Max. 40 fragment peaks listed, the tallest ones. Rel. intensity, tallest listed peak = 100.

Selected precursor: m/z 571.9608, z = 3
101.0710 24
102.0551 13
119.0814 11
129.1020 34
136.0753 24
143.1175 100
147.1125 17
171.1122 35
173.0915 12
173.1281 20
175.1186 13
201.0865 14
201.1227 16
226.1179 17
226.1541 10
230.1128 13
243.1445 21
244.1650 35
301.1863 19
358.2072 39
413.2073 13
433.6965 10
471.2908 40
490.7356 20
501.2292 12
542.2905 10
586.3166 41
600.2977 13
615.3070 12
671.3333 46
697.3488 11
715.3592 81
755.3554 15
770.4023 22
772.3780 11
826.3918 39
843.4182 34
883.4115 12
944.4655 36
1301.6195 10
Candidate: AVNKEEVTQEDLGGPK (almost certain)
PTMs: none
Formula: C72H120N20O28
Calculated monoisotopic mass: 1712.8581 Da
Error: +1.4 ppm
Bonds covered: 13 of 15
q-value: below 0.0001
Residues the ladder does not order: A1-V2, N3-K4
Matched peaks: 147.1125 y1, 244.1650 y2, 301.1863 y3, 358.2072 y4, 471.2908 y5, 586.3166 y6, 715.3592 y7, 843.4182 y8, 944.4655 y9, 1301.6195 y12, 772.3780 y14^2, 171.1122 b2, 542.2905 b5, 671.3333 b6, 770.4023 b7, 129.1020 y1-H2O, 226.1541 y2-H2O, 697.3488 y7-H2O, 826.3918 y8-NH3, 413.2073 y8-H2O^2, 143.1175 a2, 173.1281 internal-VT-CO, 201.1227 internal-VT, 230.1128 internal-TQ, 243.1445 internal-NK, 501.2292 internal-NKEE, 101.0710 Imm-Q, 102.0551 Imm-E

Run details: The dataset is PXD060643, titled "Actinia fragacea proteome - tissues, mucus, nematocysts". Species of origin: Actinia fragacea. The proteins had been digested by trypsin. The instrument used was Q Exactive HF.